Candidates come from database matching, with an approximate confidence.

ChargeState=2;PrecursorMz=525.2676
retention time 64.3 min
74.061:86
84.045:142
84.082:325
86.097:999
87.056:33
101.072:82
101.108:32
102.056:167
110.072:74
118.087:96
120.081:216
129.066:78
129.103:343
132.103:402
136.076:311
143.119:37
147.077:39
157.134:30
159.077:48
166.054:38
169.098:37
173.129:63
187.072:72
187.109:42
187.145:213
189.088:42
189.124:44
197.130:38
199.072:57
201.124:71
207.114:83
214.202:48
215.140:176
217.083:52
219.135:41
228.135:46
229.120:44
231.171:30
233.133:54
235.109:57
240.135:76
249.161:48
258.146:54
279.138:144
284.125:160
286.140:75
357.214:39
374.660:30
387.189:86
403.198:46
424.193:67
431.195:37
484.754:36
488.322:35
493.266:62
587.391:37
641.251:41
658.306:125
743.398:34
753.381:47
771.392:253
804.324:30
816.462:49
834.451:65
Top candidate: KEVEDGLM[Oxidation]L
Chance of being right: 0.99
Next best: -
Explained intensity: 48% | Bonds covered: 5 of 8 | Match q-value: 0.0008 | Residues the ladder does not order: K1-E2, E4-G6
Peak identities:
- 86.097: imm L/I
- 132.103: y1
- 84.082: imm K-NH3
- 771.392: b7
- 215.140: y2-CH4SO
- 102.056: imm E
- 279.138: y2
- 84.045: imm E-H2O
- 658.306: b6
- 240.135: b2-H2O
- 286.140: int. DGL
- 493.266: precursor-CH4SO 2+
- 258.146: b2
- 753.381: b7-H2O
- 357.214: b3
- 743.398: a7
- 101.108: a1

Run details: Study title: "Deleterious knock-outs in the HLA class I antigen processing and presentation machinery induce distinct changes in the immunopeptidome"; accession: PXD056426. In terms of species, the sample is from Homo sapiens. Recorded for this sample: strain: HAP1; material: cultured cells; extract: HLA class I immunopeptides (W6/32 immunoprecipitation). No protease step here; the peptides were measured undigested. Fragment spectra were generated by HCD and measured on Q Exactive HF.